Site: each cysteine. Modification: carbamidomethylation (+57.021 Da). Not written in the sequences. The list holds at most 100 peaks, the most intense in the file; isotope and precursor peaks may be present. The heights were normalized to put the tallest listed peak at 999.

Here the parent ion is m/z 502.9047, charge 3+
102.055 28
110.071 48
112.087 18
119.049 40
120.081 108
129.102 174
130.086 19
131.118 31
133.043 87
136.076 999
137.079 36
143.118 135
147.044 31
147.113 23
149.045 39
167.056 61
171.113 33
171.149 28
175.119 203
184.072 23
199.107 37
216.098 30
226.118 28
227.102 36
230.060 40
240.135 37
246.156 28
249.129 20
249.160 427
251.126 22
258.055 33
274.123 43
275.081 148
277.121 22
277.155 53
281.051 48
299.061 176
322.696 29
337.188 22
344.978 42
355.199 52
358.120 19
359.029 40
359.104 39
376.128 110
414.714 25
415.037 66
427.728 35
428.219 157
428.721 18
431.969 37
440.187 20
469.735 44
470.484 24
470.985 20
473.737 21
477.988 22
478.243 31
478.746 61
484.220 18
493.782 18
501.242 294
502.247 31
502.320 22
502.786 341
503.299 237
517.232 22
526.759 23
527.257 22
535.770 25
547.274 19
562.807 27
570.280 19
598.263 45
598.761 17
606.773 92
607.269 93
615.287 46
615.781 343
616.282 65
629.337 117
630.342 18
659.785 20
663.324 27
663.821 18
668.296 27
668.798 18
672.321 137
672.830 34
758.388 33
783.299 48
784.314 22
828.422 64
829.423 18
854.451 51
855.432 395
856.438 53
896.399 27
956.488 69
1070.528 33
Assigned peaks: 175.119 (y1 +R); 501.242 (y4 +PND); 251.126 (y4++); 629.337 (y5 +K); 758.388 (y6 +Q[Deamidated]); 855.432 (y7 +P); 428.219 (y7++); 956.488 (y8 +T); 478.746 (y8++); 1070.528 (y9 +N); 535.770 (y9++); 615.781 (y10++ +C); 672.321 (y11++ +L); 277.155 (b2 +YL); 484.220 (y4-NH3); 469.735 (y8-H2O++); 526.759 (y9-H2O++); 606.773 (y10-H2O++); 607.269 (y10-NH3++); 663.324 (y11-H2O++); 249.160 (a2); 171.113 (internal TP-CO); 199.107 (internal TP); 216.098 (internal NT); 227.102 (internal PQ[Deamidated]); 274.123 (internal LC); 275.081 (internal CN); 355.199 (internal PQ[Deamidated]K); 358.120 (internal CNT-H2O); 376.128 (internal CNT); 112.087 (imm R-NH3); 133.043 (imm C(cam)); 136.076 (imm Y); 137.079 (imm Y isotope); 428.721 (y7++ isotope); 502.247 (y4 isotope); 527.257 (y9-H2O++ isotope); 616.282 (y10++ isotope); 630.342 (y5 isotope); 663.821 (y11-H2O++ isotope); 856.438 (y7 isotope)
Peptide: YLCNTPQ[Deamidated]KPNDR
How sure: 98%
Elemental formula: C63H99N19O22S
Theoretical neutral mass: 1505.6933 Da
Error: -0.7 ppm
Matched intensity: 62%
Backbone bonds with an ion: 9 of 11
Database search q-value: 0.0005
From protein: Long-chain fatty acid transport protein 2 (Slc27a2, O35488)
Location: 318-329
Precursor neutral mass: 1505.692 Da

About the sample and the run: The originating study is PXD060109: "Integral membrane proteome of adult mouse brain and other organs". The sample analysed here came from Mus musculus. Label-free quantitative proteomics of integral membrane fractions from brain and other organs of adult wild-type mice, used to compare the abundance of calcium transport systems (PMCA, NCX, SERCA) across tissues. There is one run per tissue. Experimental condition: genotype: wild type; material: kidney; extract: integral membrane fraction (carbonate-extracted); time: adult. Digestion was done with trypsin.